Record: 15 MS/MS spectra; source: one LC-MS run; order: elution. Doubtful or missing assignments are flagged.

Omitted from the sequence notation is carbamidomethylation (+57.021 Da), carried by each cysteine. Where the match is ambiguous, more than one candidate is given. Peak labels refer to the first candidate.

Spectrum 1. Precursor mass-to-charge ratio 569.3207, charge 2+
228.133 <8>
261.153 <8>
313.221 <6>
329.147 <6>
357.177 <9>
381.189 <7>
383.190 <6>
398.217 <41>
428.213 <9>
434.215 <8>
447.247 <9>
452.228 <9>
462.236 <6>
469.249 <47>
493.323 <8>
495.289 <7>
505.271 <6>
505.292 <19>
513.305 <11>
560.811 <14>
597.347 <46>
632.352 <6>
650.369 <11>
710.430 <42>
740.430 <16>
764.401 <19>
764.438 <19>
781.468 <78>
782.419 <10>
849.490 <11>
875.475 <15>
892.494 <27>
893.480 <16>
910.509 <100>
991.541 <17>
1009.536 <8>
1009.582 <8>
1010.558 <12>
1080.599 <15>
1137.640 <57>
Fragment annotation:
- 261.153: y2
- 398.217: y3
- 469.249: y4
- 597.347: y5
- 710.430: y6
- 781.468: y7
- 910.509: y8
- 1009.582: y9
- 505.292: y9++
- 1080.599: y10
- 228.133: b3
- 357.177: b4
- 428.213: b5
- 740.430: b8
- 991.541: b10
- 381.189: y3-NH3
- 452.228: y4-NH3
- 764.438: y7-NH3
- 892.494: y8-H2O
- 893.480: y8-NH3
- 447.247: y8-NH3++
- 560.811: precursor-NH3++
- 1137.640: precursor
- 313.221: internal-ALK
Peptide: GAVEALKAHNK (confidence 99%)
Cleavages seen: 10 of 10; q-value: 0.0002

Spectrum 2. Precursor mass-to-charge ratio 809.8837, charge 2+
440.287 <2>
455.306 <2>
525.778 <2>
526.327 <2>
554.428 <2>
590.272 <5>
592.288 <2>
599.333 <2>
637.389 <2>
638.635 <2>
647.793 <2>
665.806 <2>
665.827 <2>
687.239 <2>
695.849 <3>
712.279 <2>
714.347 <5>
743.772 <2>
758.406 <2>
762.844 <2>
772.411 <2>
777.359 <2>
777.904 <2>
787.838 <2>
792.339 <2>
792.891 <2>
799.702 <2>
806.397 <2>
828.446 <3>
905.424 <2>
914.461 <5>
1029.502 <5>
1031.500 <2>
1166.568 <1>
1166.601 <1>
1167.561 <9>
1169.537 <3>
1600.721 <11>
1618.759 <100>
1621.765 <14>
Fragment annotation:
- 599.333: y5
- 714.347: y6
- 914.461: y8
- 1029.502: y9
- 1166.568: y10
- 590.272: b5
- 792.339: b7
- 905.424: b8
- 665.806: b12-NH3++
Peptide: AAFYHDSLDVNNPR (confidence 90%)
Cleavages seen: 6 of 13; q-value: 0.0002

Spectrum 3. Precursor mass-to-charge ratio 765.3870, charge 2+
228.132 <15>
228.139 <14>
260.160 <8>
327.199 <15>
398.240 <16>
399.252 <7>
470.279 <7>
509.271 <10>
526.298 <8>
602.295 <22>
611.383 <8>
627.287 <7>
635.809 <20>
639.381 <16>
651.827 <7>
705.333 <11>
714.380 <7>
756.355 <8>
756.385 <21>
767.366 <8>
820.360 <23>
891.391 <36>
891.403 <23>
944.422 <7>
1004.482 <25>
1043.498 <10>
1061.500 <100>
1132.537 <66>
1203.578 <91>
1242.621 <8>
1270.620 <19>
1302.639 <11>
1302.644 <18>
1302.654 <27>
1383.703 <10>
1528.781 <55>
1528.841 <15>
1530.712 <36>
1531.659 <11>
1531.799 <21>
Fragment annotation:
- 260.160: y2
- 705.333: y5
- 820.360: y6
- 891.403: y7
- 1004.482: y8
- 1061.500: y9
- 1132.537: y10
- 1203.578: y11
- 602.295: y11++
- 1302.644: y12
- 651.827: y12++
- 228.132: b2
- 327.199: b3
- 398.240: b4
- 526.298: b6
- 639.381: b7
- 1270.620: b12
- 635.809: b12++
- 1383.703: b13
- 1043.498: y9-H2O
- 509.271: b6-NH3
- 611.383: a7
- 1242.621: a12
- 756.385: precursor-H2O++
Peptide: NIVAAGLADRCEIQ (confidence 99%)
Cleavages seen: 10 of 13; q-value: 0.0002

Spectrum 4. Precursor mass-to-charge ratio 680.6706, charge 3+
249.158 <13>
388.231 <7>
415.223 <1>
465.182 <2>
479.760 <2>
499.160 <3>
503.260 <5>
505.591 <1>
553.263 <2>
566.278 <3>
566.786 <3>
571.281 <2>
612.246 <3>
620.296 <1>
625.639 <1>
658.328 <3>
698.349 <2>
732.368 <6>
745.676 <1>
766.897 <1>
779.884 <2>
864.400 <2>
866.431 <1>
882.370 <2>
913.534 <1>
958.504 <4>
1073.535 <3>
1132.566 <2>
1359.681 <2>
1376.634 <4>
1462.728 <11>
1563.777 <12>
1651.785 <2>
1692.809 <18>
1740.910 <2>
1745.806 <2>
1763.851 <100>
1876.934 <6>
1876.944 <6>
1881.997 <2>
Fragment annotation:
- 388.231: y3
- 503.260: y4
- 958.504: y8
- 479.760: y8++
- 1073.535: y9
- 658.328: y11++
- 1462.728: y12
- 1563.777: y13
- 1692.809: y14
- 1763.851: y15
- 1876.944: y16
- 249.158: a2
Peptide: YIAETFLEDAREVN[Deamidated]NVR (confidence 95%)
Cleavages seen: 10 of 16; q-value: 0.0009

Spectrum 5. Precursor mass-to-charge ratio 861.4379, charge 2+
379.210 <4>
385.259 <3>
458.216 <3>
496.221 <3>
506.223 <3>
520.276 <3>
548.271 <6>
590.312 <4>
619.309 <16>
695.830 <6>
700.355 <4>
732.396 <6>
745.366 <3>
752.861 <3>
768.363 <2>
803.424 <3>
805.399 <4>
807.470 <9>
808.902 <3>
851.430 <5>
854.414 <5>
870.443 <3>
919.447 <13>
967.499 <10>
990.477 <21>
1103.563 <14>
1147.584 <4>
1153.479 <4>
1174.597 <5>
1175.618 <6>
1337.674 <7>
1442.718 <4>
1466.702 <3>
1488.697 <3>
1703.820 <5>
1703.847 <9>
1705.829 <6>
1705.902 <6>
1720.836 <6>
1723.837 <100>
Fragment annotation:
- 805.399: y7
- 919.447: y8
- 990.477: y9
- 1103.563: y10
- 1174.597: y11
- 1337.674: y12
- 1466.702: y13
- 548.271: b5
- 619.309: b6
- 732.396: b7
- 803.424: b8
- 695.830: b13++
- 745.366: b14++
- 520.276: a5
Peptide: AAIEYAIANDRDSVTL (confidence 99%)
Cleavages seen: 9 of 15; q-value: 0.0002

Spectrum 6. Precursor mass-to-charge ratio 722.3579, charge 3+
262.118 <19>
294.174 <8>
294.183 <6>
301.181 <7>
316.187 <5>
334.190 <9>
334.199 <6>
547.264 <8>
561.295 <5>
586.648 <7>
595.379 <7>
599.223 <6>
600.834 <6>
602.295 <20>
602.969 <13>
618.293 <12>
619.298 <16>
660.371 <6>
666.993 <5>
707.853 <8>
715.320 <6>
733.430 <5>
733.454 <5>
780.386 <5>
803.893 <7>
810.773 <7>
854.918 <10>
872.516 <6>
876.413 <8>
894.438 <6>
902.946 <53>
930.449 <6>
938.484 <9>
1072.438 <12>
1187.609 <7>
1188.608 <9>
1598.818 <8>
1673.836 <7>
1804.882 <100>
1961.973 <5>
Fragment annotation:
- 618.293: y6
- 803.893: y15++
- 1804.882: y17
- 902.946: y17++
- 262.118: b3
- 894.438: y17-NH3++
- 595.379: internal-PTLIAV
Peptide: GFGVPTLIAVHPENDPKGEGM (confidence 60%)

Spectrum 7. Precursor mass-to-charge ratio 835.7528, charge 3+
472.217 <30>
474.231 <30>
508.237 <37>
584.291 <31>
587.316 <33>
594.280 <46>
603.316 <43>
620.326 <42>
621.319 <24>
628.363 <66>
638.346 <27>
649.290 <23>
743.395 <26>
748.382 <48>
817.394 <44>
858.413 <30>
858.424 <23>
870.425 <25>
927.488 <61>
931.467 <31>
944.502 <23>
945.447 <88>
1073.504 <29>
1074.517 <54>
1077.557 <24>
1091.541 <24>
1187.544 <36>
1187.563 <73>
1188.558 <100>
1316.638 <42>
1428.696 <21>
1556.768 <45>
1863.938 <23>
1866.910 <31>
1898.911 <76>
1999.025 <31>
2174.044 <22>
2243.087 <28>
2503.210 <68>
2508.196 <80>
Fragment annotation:
- 628.363: y6
- 743.395: y7
- 858.424: y8
- 945.447: y9
- 1073.504: y10
- 1187.563: y11
- 594.280: y11++
- 1428.696: y14
- 1556.768: y15
- 508.237: b5
- 621.319: b6
- 1077.557: b10
- 870.425: y17-NH3++
- 1866.910: y18-H2O
- 603.316: b6-H2O
- 1188.558: y11 iso1
Peptide: TTYAALQSLQAGLNQSDDPAEIAK (confidence 90%)
Cleavages seen: 10 of 23; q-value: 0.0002

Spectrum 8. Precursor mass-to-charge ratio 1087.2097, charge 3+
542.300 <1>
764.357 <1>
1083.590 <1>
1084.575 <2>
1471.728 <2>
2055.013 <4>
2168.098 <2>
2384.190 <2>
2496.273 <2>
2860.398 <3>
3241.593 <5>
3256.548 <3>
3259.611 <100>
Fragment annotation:
- 1083.590: y9
- 542.300: y9++
- 2055.013: y17
- 2168.098: y18
- 2496.273: y21
- 2860.398: y24
- 764.357: b8
- 3259.611: precursor
Peptide: AGTGISNYINTIPVEEQPEYPGNLELERR (confidence 60%)

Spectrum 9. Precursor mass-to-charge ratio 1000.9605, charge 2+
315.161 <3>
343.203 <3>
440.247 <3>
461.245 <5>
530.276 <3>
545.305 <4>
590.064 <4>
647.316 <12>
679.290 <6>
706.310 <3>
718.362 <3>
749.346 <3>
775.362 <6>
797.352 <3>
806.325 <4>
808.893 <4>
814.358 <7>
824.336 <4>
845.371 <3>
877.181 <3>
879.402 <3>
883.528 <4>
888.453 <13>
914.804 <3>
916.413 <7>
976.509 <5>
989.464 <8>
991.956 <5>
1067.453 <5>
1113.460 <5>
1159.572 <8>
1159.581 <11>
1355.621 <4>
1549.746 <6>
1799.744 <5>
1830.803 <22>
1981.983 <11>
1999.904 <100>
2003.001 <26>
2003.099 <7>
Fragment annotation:
- 461.245: y4
- 647.316: y6
- 718.362: y7
- 775.362: y8
- 888.453: y9
- 1159.572: y12
- 1830.803: y18
- 679.290: b7
- 1113.460: b11
- 824.336: b8-H2O
- 991.956: precursor-H2O++
Peptide: VACGGFSYGDVLGAGEGWAK (confidence 90%)
Cleavages seen: 8 of 19; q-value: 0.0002

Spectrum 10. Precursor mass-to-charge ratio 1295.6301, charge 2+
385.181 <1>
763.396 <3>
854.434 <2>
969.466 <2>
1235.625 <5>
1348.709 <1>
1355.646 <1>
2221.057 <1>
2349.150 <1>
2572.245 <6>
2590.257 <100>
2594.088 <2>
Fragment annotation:
- 763.396: y7
- 1235.625: y11
- 1348.709: y12
- 2221.057: y20
- 2349.150: y21
- 854.434: b7
- 969.466: b8
- 1355.646: b12
- 2590.257: precursor
Peptide: IQQQQDIDN[Deamidated]GTLPDFISETASIR (confidence 85%)
Cleavages seen: 7 of 22; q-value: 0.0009

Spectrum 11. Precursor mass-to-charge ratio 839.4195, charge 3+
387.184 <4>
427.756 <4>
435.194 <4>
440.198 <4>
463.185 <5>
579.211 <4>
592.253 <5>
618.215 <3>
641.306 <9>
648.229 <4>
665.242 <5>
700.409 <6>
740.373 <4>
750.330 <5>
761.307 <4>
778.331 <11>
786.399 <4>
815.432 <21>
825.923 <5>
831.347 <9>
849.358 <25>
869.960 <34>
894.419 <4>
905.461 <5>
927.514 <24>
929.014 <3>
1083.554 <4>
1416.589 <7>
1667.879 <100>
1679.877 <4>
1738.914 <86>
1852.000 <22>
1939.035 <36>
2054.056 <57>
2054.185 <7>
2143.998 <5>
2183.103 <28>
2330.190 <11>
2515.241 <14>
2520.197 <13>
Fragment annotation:
- 700.409: y6
- 815.432: y7
- 1667.879: y14
- 1738.914: y15
- 869.960: y15++
- 1852.000: y16
- 1939.035: y17
- 2054.056: y18
- 2183.103: y19
- 2330.190: y20
- 463.185: b4
- 665.242: b6
- 778.331: b7
- 849.358: b8
- 825.923: y14-NH3++
- 1083.554: y19-NH3++
- 831.347: b8-H2O
- 750.330: a7
- 387.184: internal-DSLA
- 641.306: internal-PDWNK
- 740.373: internal-PDWNKV
Peptide: ADFEDSLAPDWNKVIDGQINLR (confidence 90%)
Cleavages seen: 9 of 21; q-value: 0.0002

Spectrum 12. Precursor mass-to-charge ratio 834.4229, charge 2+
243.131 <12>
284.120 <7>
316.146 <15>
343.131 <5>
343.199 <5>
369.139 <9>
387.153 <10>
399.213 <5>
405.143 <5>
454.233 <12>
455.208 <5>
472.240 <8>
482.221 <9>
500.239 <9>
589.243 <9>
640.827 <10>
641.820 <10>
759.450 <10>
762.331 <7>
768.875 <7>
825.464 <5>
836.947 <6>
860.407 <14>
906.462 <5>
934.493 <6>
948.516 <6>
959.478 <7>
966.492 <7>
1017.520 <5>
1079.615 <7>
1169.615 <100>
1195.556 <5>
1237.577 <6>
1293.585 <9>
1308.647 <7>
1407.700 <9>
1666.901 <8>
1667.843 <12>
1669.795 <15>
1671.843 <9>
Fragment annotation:
- 1079.615: y9
- 316.146: b3
- 589.243: b6
- 1195.556: b11
- 1308.647: b12
- 1407.700: b13
- 768.875: b14++
- 243.131: y2-H2O
- 948.516: y8-H2O
- 1667.843: precursor
Peptide: SDLSADINEHLIVEL (confidence 90%)
Cleavages seen: 6 of 14; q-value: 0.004

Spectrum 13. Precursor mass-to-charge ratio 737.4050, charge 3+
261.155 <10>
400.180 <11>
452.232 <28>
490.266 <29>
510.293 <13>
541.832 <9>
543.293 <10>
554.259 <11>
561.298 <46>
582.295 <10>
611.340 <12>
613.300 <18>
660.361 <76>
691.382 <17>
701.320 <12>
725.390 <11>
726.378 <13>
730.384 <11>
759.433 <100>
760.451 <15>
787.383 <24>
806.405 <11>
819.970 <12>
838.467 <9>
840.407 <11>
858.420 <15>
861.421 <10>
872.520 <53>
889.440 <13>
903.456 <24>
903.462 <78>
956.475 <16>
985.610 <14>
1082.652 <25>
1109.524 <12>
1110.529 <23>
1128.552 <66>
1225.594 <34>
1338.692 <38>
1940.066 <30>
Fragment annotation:
- 261.155: y3
- 490.266: y5
- 561.298: y6
- 660.361: y7
- 759.433: y8
- 872.520: y9
- 985.610: y10
- 1082.652: y11
- 541.832: y11++
- 819.970: y16++
- 1940.066: y19
- 400.180: b4
- 701.320: b7
- 1128.552: b11
- 1225.594: b12
- 613.300: b12++
- 1338.692: b13
- 726.378: b14++
- 543.293: y6-H2O
- 554.259: b6-H2O
- 1110.529: b11-H2O
Peptide: [Carbamyl]-GAVETAEKLDAPLIVVATQGGK (confidence 70%)

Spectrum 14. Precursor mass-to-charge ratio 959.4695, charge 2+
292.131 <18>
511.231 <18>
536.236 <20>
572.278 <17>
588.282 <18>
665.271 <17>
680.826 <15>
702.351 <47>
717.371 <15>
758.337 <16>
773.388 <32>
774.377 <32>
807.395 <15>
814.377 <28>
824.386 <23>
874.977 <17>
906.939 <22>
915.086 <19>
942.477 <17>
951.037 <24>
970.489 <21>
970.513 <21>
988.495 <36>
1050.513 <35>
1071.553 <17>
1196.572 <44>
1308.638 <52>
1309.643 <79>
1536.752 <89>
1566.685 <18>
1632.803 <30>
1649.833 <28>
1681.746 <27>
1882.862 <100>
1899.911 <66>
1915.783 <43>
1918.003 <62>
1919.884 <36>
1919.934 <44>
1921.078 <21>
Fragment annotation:
- 511.231: y4
- 1308.638: b12
- 1536.752: b14
- 1649.833: b15
- 906.939: b16++
- 1632.803: b15-NH3
- 1309.643: b12 iso1
Peptide: SDLSADINEHLIVELYS (confidence 65%)

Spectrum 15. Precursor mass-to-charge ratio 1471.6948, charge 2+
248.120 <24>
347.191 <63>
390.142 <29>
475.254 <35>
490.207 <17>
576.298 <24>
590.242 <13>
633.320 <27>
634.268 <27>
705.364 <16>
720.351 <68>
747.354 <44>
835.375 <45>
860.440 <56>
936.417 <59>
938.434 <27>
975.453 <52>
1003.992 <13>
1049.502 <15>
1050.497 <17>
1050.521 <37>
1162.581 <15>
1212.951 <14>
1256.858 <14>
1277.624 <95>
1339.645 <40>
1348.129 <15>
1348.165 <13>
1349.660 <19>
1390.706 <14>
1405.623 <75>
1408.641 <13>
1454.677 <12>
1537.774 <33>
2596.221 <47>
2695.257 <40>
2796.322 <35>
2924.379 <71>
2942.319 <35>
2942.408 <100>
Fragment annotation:
- 248.120: y2
- 347.191: y3
- 475.254: y5
- 576.298: y6
- 633.320: y7
- 720.351: y8
- 835.375: y9
- 936.417: y10
- 1049.502: y11
- 1162.581: y12
- 1277.624: y13
- 1390.706: y14
- 1537.774: y15
- 390.142: b4
- 634.268: b6
- 747.354: b7
- 860.440: b8
- 975.453: b9
- 1405.623: b13
- 2596.221: b25
- 2695.257: b26
- 2796.322: b27
- 2942.408: precursor
- 1050.497: y11 iso1
Peptide: SGMNPFLLDSEDVFIDLLTDSGTGAVTQ (confidence 99%)
Cleavages seen: 19 of 27; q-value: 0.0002

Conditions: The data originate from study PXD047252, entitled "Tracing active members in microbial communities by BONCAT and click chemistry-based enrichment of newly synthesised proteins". The study covers Saccharomyces cerevisiae and Escherichia coli str. K-12 substr. W3110. The study develops a workflow to enrich newly synthesised proteins labelled by BONCAT (azidohomoalanine) using click chemistry and streptavidin affinity capture for metaproteomics. It was tested on a mixture of AHA-labelled E. coli shifted from glucose to lactose and unlabelled yeast. It was then applied to a laboratory biogas reactor community shifted from glucose to ethanol. The sample: extract: newly synthesised protein eluate (amino acid-blocked streptavidin beads). Proteins were subjected to digestion with trypsin. Instrument: Bruker Daltonics timsTOF series.